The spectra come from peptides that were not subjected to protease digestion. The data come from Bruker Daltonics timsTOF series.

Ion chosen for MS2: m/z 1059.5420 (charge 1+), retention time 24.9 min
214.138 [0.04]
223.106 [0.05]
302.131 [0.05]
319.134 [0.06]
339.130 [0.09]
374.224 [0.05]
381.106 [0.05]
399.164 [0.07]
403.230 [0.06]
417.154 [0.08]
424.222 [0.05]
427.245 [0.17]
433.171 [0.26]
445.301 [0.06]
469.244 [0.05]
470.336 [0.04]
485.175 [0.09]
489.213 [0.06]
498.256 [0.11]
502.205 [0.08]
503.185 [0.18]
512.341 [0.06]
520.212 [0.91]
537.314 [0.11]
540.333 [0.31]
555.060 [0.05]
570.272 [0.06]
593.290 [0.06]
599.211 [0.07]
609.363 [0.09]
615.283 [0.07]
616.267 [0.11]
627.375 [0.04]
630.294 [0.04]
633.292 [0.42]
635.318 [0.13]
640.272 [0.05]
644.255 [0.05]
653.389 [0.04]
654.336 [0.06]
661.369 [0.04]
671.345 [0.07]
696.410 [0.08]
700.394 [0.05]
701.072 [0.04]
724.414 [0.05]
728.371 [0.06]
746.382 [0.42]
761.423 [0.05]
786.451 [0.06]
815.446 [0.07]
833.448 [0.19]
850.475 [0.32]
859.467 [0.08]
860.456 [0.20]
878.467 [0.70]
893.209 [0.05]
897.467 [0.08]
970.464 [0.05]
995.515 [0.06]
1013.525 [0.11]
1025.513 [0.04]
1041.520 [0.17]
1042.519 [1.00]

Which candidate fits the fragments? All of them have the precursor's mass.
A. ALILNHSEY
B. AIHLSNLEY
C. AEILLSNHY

Answer: C (AEILLSNHY). Compare the matched b and y ions: 1 for A, 2 for B and 10 for C.

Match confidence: 0.99
What each peak is: 319.134 y2; 427.245 b4; 433.171 y3; 502.205 y4-H2O; 503.185 y4-NH3; 512.341 a5; 520.212 y4; 540.333 b5; 609.363 b6-H2O; 615.283 y5-H2O; 616.267 y5-NH3; 627.375 b6; 633.292 y5; 724.414 b7-NH3; 728.371 y6-H2O; 746.382 y6; 850.475 a8; 859.467 y7; 860.456 b8-H2O; 878.467 b8; 970.464 y8-H2O; 1041.520 precursor-H2O; 1042.519 precursor-NH3